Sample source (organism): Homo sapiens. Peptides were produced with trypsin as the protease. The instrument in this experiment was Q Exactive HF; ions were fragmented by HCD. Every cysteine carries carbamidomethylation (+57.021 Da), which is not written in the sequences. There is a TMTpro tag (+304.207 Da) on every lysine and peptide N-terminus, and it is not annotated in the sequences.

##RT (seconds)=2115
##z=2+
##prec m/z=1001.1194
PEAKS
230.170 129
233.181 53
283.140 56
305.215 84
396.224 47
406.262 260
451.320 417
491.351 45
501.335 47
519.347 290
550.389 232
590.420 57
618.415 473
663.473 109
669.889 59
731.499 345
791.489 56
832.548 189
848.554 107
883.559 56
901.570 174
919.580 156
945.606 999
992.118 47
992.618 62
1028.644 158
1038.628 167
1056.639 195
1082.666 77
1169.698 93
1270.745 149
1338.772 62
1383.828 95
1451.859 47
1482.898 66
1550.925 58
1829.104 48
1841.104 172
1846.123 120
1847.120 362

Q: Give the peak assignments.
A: 451.320: y1 +K, 550.389: y2 +V, 663.473: y3 +I, 848.554: y5 +GQ, 945.606: y6 +P, 1082.666: y7 +H, 1169.698: y8 +S, 1270.745: y9 +T, 1383.828: y10 +I, 1482.898: y11 +V, 406.262: b1 +T, 519.347: b2 +I, 618.415: b3 +V, 731.499: b4 +I, 832.548: b5 +T, 919.580: b6 +S, 1056.639: b7 +H, 1338.772: b10 +PGQ, 669.889: b10^2, 1451.859: b11 +I, 1550.925: b12 +V, 501.335: b2-H2O, 901.570: b6-H2O, 1038.628: b7-H2O, 491.351: a2, 590.420: a3, 1028.644: a7, 992.118: parent-H2O^2, 992.618: parent-NH3^2, 283.140: int. PGQ, 396.224: int. PGQI, 305.215: tag ion

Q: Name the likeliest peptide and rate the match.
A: {"TIVITSHPGQIVK": "99%"}

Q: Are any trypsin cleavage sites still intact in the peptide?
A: There are none.

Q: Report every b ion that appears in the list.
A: b1, b2, b3, b4, b5, b6, b7, b10, b11 and b12.